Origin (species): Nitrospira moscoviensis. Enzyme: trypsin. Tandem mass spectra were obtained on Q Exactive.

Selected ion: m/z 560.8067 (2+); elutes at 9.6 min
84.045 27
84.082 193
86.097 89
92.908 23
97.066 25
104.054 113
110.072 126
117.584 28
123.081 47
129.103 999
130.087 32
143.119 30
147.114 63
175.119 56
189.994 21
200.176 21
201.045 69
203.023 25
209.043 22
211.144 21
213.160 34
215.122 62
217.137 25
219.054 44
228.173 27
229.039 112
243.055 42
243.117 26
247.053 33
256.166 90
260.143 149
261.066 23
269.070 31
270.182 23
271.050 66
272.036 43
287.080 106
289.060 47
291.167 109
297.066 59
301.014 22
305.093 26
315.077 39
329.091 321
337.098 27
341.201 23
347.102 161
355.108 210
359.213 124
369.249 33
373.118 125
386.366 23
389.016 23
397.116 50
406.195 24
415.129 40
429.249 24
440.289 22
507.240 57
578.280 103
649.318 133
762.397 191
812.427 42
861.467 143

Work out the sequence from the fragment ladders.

Charge 2+ and m/z 560.8067 put the neutral mass of the precursor at 1119.599 Da.

The y series goes from the C-terminus, and its starting value is water plus a proton (19.018):
y1 147.114: +128.096 = K
y3 291.167: +144.053 = a gap that may be G + S (this step gives no order)
y4 406.195: +115.028 = D
y5 507.240: +101.045 = T
y6 578.280: +71.040 = A
y7 649.318: +71.038 = A
y8 762.397: +113.079 = L/I
y9 861.467: +99.070 = V
The whole peptide (MH+) lies 259.14 above the last y ion, matching a gap that may be K + M (this step gives no order)

b series | from N-terminus | start H+ (1.007):
b2 260.143: +259.136 = a gap that may be K + M (this step gives no order)
b3 359.213: +99.070 = V

These singly charged ions give only part of the sequence: [gap 259.136]VLAATD[gap 144.053]K. I and L are not distinguished.

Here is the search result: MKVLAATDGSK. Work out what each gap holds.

259.136 = MK (calculated 259.135)
144.053 = GS (calculated 144.053)
The peptide's calculated mass is 1119.596 Da.

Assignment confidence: very strong
What each peak is:
* 84.082 = imm K-NH3
* 86.097 = imm L/I
* 104.054 = imm M
* 129.103 = y1-H2O
* 130.087 = y1-NH3
* 147.114 = y1
* 243.117 = b2-NH3
* 256.166 = int(LAA)
* 260.143 = b2
* 291.167 = y3
* 341.201 = b3-H2O
* 359.213 = b3
* 406.195 = y4
* 507.240 = y5
* 578.280 = y6
* 649.318 = y7
* 762.397 = y8
* 812.427 = b8-H2O
* 861.467 = y9